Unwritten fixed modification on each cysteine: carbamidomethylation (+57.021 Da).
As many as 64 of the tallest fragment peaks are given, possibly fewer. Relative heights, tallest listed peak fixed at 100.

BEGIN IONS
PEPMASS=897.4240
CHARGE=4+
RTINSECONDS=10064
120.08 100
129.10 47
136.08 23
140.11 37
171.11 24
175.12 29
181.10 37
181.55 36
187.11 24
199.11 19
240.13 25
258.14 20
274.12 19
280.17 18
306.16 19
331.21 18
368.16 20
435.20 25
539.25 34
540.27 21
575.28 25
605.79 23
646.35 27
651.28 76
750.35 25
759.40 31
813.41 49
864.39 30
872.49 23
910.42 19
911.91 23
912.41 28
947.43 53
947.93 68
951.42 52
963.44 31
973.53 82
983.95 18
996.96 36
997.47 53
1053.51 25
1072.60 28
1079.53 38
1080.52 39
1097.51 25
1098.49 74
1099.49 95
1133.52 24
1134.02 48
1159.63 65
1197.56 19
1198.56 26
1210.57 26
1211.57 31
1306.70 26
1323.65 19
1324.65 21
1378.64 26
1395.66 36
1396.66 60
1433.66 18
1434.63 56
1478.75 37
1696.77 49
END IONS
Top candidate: no reliable match

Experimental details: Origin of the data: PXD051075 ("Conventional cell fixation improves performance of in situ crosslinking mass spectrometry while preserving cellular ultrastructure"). Organisms in this study: Escherichia coli and Homo sapiens. Recorded for this sample: strain: A549; material: cells; treatment: no fixation; dose: 1 mM labeling reagent; time: 30 min labeling; medium: Ham's F-12K with 10% FBS. Protein digestion was performed with trypsin. Tandem mass spectra were obtained on Orbitrap Eclipse by means of HCD fragmentation.